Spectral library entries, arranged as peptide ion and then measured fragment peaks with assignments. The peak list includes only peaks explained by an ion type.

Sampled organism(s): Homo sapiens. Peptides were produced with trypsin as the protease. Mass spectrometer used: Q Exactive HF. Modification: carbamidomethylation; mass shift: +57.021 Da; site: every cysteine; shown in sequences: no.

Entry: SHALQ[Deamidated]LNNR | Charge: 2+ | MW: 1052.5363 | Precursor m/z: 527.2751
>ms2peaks
225.098/1000 (b2+), 829.453/555 (y7+), 296.135/388 (b3+)
758.416/302 (y6+), 645.332/158 (y5+), 197.103/152 (a2+)
110.072/131 (imm. H), 516.289/125 (y4+), 175.119/79 (y1+)
409.218/71 (b4+), 483.761/64 (y8++), 209.103/55 (internal HA)
86.097/48 (imm. L/I), 403.203/45 (y3+), 278.125/41 (b3-H2O+)
207.087/38 (b2-H2O+), 538.259/18 (b5+), 812.420/14 (y7-NH3+)
289.162/12 (y2+), 386.177/12 (y3-NH3+), 112.088/11 (imm. R-NH3)
Confidence: 99%